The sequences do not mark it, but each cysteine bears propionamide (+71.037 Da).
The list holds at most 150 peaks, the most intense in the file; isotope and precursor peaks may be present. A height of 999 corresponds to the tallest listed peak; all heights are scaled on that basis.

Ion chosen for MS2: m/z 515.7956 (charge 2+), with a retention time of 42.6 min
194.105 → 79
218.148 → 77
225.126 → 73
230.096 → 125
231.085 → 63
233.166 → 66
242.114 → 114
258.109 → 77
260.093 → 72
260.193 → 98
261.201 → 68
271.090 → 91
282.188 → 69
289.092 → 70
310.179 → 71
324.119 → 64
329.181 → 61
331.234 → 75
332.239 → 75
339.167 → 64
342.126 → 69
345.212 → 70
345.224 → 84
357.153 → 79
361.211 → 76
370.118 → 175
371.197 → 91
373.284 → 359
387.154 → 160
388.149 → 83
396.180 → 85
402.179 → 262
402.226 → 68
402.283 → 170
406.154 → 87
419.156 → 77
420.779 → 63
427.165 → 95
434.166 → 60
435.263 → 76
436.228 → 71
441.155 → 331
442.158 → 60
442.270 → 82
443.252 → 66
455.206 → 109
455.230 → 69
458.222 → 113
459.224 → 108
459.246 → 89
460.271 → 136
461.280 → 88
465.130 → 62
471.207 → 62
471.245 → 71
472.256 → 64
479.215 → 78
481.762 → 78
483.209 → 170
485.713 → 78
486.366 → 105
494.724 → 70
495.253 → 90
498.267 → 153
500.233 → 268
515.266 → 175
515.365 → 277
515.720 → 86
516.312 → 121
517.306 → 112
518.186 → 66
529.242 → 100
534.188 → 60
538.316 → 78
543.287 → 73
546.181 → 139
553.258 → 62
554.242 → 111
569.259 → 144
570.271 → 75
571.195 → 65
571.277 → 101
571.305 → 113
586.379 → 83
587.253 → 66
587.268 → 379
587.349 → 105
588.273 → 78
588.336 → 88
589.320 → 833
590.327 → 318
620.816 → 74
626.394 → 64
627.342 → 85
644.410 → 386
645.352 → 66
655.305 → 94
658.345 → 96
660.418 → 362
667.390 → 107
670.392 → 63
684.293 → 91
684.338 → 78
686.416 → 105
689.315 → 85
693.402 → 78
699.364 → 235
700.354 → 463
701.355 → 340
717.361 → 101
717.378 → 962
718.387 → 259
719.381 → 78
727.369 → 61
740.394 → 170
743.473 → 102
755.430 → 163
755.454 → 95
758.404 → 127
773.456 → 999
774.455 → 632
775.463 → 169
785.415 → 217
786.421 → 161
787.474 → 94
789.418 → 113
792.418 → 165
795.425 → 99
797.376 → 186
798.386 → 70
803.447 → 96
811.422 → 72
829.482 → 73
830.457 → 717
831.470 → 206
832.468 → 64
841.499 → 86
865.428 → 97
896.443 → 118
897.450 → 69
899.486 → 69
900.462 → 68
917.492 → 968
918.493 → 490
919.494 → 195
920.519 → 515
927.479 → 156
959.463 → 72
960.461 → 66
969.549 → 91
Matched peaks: 218.148 is y2 +AK; 331.234 is y3 +I; 460.271 is y4 +E; 589.320 is y5 +E; 717.378 is y6 +Q; 830.457 is y7 +L; 917.492 is y8 +S; 459.246 is y8^2+; 442.270 is b4; 571.305 is b5 +E; 700.354 is b6 +E; 443.252 is y4-NH3; 699.364 is y6-H2O; 899.486 is y8-H2O; 900.462 is y8-NH3; 795.425 is b7-H2O; 329.181 is internal-SLQ; 458.222 is internal-SLQE; 500.233 is internal-LQEE; 590.327 is y5 M+1; 701.355 is b6 M+1; 718.387 is y6 M+1; 918.493 is y8 M+1; 919.494 is y8 M+2
Leading candidate: LSLQEEIAK (0.99)
Mods: none; Precursor error: +5.8 ppm; Share of listed intensity explained: 31%; Cleavages seen: 7 of 8; Species: Homo sapiens; Observed mass: 1029.577 Da; Cleavage: one end was not made by the enzyme

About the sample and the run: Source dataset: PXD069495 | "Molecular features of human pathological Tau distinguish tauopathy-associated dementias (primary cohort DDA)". Sample source (organism): Homo sapiens. The sample: material: cerebral cortex; clinical group: chronic traumatic encephalopathy; extract: sarkosyl-insoluble fraction. Proteins were digested with trypsin. The mass spectrometer used for acquisition was timsTOF Pro.